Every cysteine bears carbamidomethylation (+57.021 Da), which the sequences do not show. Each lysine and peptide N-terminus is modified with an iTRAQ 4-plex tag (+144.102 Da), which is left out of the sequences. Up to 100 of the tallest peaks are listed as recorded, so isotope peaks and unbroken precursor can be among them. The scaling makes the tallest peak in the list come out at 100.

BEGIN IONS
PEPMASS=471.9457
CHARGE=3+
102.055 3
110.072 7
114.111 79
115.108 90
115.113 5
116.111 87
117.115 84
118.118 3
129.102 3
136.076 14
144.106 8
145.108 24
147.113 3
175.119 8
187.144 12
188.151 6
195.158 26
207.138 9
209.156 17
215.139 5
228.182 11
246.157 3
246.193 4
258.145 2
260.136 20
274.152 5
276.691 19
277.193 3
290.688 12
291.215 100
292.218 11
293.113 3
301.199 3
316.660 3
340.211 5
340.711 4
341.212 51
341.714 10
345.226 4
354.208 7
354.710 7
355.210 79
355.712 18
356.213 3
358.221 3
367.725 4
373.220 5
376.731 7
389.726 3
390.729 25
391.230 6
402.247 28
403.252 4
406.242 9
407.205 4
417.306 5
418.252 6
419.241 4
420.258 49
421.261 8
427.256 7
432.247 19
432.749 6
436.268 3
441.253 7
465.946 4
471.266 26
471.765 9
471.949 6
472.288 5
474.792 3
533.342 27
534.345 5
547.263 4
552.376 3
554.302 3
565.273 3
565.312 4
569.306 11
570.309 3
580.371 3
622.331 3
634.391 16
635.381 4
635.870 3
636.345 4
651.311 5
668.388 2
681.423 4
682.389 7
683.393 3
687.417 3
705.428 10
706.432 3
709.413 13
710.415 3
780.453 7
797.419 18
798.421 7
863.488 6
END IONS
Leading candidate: KYEATLEK
How sure: 0.99
Alternatives: none close
Modifications: only the fixed ones
Chemical formula: C56[13C]9H108N13[15N]3O18
Error: -6.2 ppm
Explained intensity: 69%
Cleavages seen: 7 of 7
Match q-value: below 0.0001
Protein: Albumin (Alb, P07724)
Neutral mass: 1412.815 Da
Stretches of unproven order: none
What each peak is: 102.055 immonium E; 114.111 tag reporter; 115.108 tag reporter; 115.113 tag reporter; 116.111 tag reporter; 117.115 tag reporter; 118.118 tag reporter isotope; 136.076 immonium Y; 145.108 intact tag; 187.144 TL-CO internal; 209.156 b(1)^2+; 215.139 TL internal; 290.688 b(2)^2+; 291.215 y(1); 292.218 y(1) isotope; 293.113 YE internal; 355.210 b(3)^2+; 355.712 b(3)^2+ isotope; 356.213 b(3)^2+ 2nd isotope; 390.729 b(4)^2+; 391.230 b(4)^2+ isotope; 402.247 y(2)-H2O; 403.252 y(2)-H2O isotope; 417.306 b(1); 420.258 y(2); 421.261 y(2) isotope; 432.247 b(5)-H2O^2+; 432.749 b(5)-H2O^2+ isotope; 441.253 b(5)^2+; 465.946 precursor-H2O^3+; 471.949 precursor^3+; 472.288 precursor^3+ isotope; 533.342 y(3); 534.345 y(3) isotope; 552.376 a(2); 580.371 b(2); 634.391 y(4); 681.423 a(3); 687.417 y(5)-H2O; 705.428 y(5); 706.432 y(5) isotope; 709.413 b(3); 710.415 b(3) isotope; 780.453 b(4); 863.488 b(5)-H2O

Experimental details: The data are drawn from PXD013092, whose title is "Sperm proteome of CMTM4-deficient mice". The sample comes from Mus musculus. Conditions of this sample: material: sperm; itraq mix: Cmtm4 knockout and wild type. Digestion enzyme: trypsin. Acquired on Q Exactive.